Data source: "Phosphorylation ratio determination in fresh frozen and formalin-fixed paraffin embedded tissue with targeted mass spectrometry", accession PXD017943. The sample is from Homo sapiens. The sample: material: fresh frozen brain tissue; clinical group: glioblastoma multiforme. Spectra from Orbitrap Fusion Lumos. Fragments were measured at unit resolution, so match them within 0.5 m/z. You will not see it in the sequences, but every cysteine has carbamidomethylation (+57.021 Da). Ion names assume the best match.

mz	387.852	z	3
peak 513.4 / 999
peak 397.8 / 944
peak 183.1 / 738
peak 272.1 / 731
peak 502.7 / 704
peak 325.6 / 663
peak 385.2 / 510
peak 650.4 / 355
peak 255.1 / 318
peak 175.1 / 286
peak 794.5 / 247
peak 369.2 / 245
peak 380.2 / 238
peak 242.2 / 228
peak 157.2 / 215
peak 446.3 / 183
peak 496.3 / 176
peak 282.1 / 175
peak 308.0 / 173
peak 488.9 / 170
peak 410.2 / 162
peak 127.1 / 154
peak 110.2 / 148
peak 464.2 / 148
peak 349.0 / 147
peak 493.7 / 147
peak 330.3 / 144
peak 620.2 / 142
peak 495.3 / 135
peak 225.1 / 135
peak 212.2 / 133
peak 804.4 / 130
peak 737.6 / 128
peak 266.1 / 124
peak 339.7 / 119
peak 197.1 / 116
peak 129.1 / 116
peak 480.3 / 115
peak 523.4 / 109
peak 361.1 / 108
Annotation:
513.4 y4
397.8 y7^2
272.1 y2
385.2 y3
650.4 y5
255.1 b2
175.1 y1
794.5 y7
369.2 y6^2
380.2 b7-18^2
157.2 y1-18 or b2-98
488.9 y9-98^2
110.2 imm H
495.3 y4-18
737.6 y6
Peptide: SS(ph)LGSHQLPR
Conf.: likely, 70%
Competing matches: S(ph)SLGSHQLPR [unlikely, 25%]
The fragments leave the site open.
Source protein: BAG family molecular chaperone regulator 3 (BAG3, O95817) | Location: 194-203 | Organism: Homo sapiens | Observed mass: 1160.534 Da